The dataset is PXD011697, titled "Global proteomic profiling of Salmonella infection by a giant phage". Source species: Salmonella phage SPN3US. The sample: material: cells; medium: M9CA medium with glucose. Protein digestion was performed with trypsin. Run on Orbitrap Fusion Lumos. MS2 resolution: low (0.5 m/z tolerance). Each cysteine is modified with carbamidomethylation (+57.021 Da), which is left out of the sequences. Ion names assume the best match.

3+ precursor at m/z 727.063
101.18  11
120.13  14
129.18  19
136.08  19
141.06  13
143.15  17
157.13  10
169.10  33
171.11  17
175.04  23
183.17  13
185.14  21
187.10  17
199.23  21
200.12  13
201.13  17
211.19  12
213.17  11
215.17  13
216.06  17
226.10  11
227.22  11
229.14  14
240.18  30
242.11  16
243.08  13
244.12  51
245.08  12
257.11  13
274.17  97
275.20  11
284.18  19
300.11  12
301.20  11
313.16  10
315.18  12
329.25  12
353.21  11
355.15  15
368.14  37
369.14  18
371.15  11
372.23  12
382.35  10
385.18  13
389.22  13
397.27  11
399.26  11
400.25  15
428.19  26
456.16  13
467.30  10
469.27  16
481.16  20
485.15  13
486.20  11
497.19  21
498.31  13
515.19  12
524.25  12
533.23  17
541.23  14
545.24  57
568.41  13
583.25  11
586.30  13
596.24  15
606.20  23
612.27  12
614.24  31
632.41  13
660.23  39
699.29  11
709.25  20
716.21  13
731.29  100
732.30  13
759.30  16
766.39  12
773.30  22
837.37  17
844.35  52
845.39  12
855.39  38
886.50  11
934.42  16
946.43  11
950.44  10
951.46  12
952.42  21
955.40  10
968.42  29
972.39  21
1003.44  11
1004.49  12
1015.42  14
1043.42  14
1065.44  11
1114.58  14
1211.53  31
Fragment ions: 175.04 y1 | 216.06 b3 | 257.11 y2-NH3 | 274.17 y2 | 371.15 y3-H2O | 389.22 y3 | 497.19 b6-H2O | 515.19 b6 | 533.23 b12 2+ | 545.24 y5 | 596.24 b7-H2O | 606.20 y12 2+ | 614.24 b7 | 660.23 y6 | 699.29 a8 | 731.29 y7 | 732.30 y7 isotope | 837.37 b10-H2O or b19-H2O 2+ | 844.35 y8 | 845.39 y8 isotope | 855.39 b10 | 950.44 b11-H2O | 955.40 y9-NH3 | 968.42 b11 | 972.39 y9 | 1043.42 y10 | 1065.44 b12 | 1114.58 y11 | 1211.53 y12
Leading candidate: TGGLADVIGALPAAQIADGVDVR (secure, 99%)
PTMs: none
Formula: C94H159N27O32
Intensity explained: 41%